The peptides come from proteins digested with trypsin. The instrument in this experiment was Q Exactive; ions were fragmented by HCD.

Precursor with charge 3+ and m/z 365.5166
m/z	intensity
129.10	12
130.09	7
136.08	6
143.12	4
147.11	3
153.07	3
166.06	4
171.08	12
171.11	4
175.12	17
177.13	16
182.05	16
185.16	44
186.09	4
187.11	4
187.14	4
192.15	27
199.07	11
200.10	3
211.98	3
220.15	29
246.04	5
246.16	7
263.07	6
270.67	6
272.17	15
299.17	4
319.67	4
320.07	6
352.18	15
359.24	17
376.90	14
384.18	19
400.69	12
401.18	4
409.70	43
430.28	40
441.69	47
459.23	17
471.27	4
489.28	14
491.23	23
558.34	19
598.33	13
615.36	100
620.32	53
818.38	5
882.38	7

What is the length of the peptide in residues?
Its length is 9 residues.

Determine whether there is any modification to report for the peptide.
Yes (oxidation on M4).

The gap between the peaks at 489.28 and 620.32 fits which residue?
Peak-to-peak difference 131.04; matches methionine (M), residue mass 131.04.

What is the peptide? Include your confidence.
LVDM[+15.9949]MERGK (confident)

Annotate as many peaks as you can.
129.10 y_1-H2O
130.09 y_1-NH3
147.11 y_1
185.16 a_2
187.11 y_2-NH3
352.18 y_6-CH4SO(2+)
384.18 y_6(2+)
409.70 y_7-CH4SO(2+)
441.69 y_7(2+)
459.23 y_8-CH4SO(2+)
471.27 y_4-H2O
489.28 y_4
491.23 y_8(2+)
620.32 y_5
818.38 y_7-CH4SO
882.38 y_7

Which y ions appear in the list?
y1, y4, y5, y6, y7 and y8.

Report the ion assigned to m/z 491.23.
m/z: 491.23 | Ion: y_8(2+) | Description: the last 8 residues (VDMMERGK), charge 2+

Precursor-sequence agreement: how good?
Error +1.8 ppm vs. calculated m/z 365.5159.